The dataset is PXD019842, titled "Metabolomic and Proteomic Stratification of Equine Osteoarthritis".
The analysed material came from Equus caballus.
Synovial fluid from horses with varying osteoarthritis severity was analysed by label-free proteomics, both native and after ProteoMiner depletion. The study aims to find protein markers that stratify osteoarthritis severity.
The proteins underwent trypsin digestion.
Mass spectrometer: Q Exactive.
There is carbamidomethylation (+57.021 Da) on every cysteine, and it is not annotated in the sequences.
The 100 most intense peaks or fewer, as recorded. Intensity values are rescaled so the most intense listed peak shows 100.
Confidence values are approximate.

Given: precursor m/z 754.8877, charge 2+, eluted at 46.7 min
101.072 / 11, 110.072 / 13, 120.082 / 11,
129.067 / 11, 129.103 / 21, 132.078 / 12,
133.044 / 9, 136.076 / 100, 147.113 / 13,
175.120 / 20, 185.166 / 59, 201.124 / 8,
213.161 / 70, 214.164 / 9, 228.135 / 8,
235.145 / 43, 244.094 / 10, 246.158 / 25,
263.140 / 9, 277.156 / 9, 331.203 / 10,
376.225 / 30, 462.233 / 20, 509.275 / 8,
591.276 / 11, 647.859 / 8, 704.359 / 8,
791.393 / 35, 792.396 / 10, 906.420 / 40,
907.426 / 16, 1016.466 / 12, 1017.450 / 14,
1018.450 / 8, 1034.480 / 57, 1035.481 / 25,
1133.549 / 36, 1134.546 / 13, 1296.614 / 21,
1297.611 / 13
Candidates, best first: {"VLYVQDSLESEAR": "secure, 99%"}
Mods: none
Chemical formula: C65H105N17O24
Precursor mass error: +6.0 ppm
Cleavages seen: 10 of 12
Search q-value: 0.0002
Protein's organism: Equus caballus
Measured neutral mass: 1507.761 Da
Ion assignments:
101.07 imm(Q)
136.08 imm(Y)
175.12 y1
185.17 a2
201.12 internal-SL
213.16 b2
214.16 b2 isotope
228.14 internal-VQ
235.15 internal-YV-CO
244.09 internal-QD
246.16 y2
263.14 internal-YV
277.16 internal-LY
376.23 b3
462.23 y4
591.28 y5
704.36 y6
791.39 y7
792.40 y7 isotope
906.42 y8
907.43 y8 isotope
1016.47 y9-H2O
1017.45 y9-NH3
1018.45 y9-NH3 isotope
1034.48 y9
1035.48 y9 isotope
1133.55 y10
1134.55 y10 isotope
1296.61 y11
1297.61 y11 isotope